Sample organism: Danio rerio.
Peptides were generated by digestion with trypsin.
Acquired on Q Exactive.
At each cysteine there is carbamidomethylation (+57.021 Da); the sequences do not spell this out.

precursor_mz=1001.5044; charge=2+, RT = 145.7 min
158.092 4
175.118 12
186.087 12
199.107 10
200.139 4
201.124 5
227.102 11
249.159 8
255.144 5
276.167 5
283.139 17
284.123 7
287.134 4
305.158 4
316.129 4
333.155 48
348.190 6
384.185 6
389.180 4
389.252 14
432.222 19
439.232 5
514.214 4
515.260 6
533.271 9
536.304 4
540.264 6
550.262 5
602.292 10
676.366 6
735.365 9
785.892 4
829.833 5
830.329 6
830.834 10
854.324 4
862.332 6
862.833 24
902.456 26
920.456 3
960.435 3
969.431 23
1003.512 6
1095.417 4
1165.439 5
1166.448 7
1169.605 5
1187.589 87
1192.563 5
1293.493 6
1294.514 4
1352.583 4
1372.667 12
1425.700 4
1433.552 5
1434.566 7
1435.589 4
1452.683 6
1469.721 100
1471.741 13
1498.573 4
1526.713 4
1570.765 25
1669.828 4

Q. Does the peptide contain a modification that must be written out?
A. No, there is none to report.

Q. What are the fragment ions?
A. 175.12 (y1); 276.17 (y2); 389.25 (y3); 676.37 (y6); 902.46 (y8); 1003.51 (y9); 1187.59 (y11); 1372.67 (y13); 1469.72 (y14); 735.37 (y14(2+)); 1570.77 (y15); 785.89 (y15(2+)); 1669.83 (y16); 186.09 (b2); 333.16 (b3); 432.22 (b4); 533.27 (b5); 1452.68 (y14-NH3); 316.13 (b3-NH3); 515.26 (b5-H2O); 158.09 (a2); 305.16 (a3); 199.11 (internal TP); 201.12 (internal VT); 227.10 (internal PE); 283.14 (internal PGQ); 348.19 (internal FVT); 384.19 (internal TPGQ); 514.21 (internal PEATD)

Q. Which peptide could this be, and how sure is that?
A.
1. NAFVTPGQPSTPEATDITR (fairly confident, 90%)

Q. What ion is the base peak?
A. That peak, m/z 1469.721, is y14: the last 14 residues (PGQPSTPEATDITR), charge 1+.

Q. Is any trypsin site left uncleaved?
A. It has none.

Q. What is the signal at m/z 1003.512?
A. The peak at m/z 1003.512 is the ion y9, which here means the last 9 residues (TPEATDITR), charge 1+.